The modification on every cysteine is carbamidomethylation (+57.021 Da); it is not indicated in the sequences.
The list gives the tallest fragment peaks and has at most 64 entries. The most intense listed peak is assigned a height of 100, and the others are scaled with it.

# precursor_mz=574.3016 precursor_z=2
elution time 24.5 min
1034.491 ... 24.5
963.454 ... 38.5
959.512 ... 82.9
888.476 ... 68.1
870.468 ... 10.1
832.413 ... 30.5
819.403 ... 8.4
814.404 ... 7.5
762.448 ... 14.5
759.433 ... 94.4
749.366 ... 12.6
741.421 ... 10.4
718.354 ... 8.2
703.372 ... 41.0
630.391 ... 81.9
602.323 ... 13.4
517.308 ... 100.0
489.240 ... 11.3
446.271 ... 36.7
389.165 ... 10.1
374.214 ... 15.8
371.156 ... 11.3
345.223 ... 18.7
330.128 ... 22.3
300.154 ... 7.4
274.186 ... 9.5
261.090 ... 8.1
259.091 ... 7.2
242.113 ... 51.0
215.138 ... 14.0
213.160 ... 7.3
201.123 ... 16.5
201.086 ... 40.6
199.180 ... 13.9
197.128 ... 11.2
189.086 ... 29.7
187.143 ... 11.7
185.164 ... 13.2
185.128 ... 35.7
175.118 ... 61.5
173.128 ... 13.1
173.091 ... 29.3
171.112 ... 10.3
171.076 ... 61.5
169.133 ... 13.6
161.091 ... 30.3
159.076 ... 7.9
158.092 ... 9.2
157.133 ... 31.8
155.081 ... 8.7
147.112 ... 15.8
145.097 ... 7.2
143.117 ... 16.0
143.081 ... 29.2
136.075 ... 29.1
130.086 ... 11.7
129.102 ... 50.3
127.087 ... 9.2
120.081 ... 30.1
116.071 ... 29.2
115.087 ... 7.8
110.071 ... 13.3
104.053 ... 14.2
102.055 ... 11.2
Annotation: 102.055 immonium E; 143.117 internal AV-CO; 145.097 internal TA-CO; 155.081 internal TA-H2O; 157.133 internal IA-CO; 158.092 y1-NH3; 161.091 a2; 171.076 b2-H2O; 171.112 internal AV; 173.091 internal TA; 175.118 y1; 185.128 internal IA; 189.086 b2; 201.086 internal AE; 242.113 b3-H2O; 259.091 internal EE; 274.186 y2; 330.128 internal AEE; 345.223 y3; 371.156 b4-H2O; 389.165 b4; 446.271 y4; 517.308 y5; 630.391 y6; 741.421 y7-H2O; 759.433 y7; 870.468 y8-H2O; 888.476 y8; 959.512 y9
Possible peptides:
1. STAEEIATAVR (confidence 99%)
Modified residues: none
Chemical formula: C47H82N14O19
Theoretical neutral mass: 1146.5881 Da
Precursor error: +0.5 ppm
Share of listed intensity explained: 62%
Cleavages seen: 9 of 10
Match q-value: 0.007
Observed mass: 1146.589 Da
Cleavage: one end was not made by the enzyme
Residues whose order the peaks leave open: S1-T2

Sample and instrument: Sample details: organism: Homo sapiens; material: ancient dental calculus; protein fraction: insoluble (GuHCl). Cleavage enzyme: trypsin.